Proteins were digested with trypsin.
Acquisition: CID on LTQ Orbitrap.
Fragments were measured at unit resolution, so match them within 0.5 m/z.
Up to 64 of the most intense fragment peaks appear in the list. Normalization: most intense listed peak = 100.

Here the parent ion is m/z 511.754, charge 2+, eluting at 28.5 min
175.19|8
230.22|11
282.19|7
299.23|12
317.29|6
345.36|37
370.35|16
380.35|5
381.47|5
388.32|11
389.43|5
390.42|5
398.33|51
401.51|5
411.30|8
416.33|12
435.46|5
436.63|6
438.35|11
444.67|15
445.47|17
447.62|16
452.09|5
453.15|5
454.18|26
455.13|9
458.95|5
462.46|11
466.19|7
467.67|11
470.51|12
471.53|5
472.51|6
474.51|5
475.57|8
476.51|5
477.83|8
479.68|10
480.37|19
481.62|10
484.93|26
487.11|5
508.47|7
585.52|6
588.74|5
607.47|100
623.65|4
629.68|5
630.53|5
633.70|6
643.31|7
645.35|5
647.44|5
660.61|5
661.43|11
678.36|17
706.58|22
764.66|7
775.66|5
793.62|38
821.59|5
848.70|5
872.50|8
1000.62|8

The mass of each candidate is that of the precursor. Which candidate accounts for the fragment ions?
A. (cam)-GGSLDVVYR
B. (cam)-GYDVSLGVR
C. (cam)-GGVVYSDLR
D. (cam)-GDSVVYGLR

Option D: (cam)-GDSVVYGLR.

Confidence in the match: 85%
Peak identities:
y1	175.19
b2	230.22
b3-H2O	299.23
b3	317.29
y3	345.36
a4 or y7-H2O²⁺	388.32
b4-H2O	398.33
b4	416.33
y4	508.47
y5	607.47
b6	678.36
y6	706.58
y7-H2O	775.66
y7	793.62